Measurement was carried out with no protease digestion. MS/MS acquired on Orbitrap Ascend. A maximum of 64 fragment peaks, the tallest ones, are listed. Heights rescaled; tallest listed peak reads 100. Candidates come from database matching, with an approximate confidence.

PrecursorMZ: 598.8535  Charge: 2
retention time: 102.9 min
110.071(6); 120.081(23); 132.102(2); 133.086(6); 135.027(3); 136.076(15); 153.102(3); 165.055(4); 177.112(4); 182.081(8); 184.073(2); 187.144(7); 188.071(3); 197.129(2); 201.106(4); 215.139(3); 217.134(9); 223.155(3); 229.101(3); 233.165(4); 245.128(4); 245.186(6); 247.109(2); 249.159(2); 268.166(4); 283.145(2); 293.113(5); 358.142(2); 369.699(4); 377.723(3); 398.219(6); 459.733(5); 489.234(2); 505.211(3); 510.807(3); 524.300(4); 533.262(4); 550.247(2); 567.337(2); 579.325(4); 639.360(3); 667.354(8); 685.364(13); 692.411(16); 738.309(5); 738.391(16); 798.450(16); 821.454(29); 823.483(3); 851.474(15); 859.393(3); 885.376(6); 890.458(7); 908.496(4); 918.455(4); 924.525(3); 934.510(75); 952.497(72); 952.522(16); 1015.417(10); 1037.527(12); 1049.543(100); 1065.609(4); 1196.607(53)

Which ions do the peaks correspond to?
  132.10 y1+
  245.19 y2+
  667.35 b6+
  738.39 b7+
  369.70 b7++
  851.47 b8+
  952.52 b9+
  1065.61 b10+
  934.51 b9-H2O+
  524.30 b10-H2O++
  639.36 a6+
  823.48 a8+
  924.53 a9+

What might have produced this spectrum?
RPDQGLALTLL, confident
Likely also present: FPMEIRQYL [z=2] - b2+ 245.13, b4+ 505.21, y4+ 579.33, y5+ 692.41, y6+ 821.45, y7+ 952.50, y8+ 1049.54